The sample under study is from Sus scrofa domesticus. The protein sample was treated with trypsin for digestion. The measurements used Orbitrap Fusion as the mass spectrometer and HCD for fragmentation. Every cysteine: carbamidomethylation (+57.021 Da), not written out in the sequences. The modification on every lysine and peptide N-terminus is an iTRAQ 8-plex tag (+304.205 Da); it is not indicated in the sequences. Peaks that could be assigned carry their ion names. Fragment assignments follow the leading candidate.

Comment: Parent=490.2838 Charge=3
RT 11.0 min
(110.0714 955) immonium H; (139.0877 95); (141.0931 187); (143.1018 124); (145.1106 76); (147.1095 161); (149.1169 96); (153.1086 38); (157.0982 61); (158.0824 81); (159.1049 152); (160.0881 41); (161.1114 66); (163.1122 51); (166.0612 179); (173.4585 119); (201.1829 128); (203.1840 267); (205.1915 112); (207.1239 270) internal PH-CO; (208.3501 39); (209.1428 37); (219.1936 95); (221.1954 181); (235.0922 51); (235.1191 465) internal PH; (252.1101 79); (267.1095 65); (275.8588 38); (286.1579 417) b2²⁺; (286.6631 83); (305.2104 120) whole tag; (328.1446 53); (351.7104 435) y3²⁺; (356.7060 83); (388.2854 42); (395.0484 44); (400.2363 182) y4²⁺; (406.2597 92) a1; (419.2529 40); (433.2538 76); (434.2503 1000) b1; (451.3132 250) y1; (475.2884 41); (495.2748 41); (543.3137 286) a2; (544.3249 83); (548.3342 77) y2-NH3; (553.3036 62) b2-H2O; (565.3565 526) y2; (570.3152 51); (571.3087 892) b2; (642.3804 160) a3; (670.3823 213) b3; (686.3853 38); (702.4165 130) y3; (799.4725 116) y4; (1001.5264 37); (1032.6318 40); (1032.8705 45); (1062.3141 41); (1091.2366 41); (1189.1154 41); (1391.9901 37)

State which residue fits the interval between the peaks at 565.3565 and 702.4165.
Observed difference: 137.0600. Matching residue: histidine (H). Residue mass: 137.0589.

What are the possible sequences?
EHVPHNK, high, 99%

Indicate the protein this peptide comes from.
L-lactate dehydrogenase A chain (LDHA, P00339), residues 16 to 22; the same sequence is also encoded elsewhere (other genes: 2).

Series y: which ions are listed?
y1, y2, y3 and y4.

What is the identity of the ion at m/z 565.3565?
What appears at m/z 565.3565 is y2, namely the last 2 residues (NK), charge 1+.

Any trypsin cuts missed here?
There are none.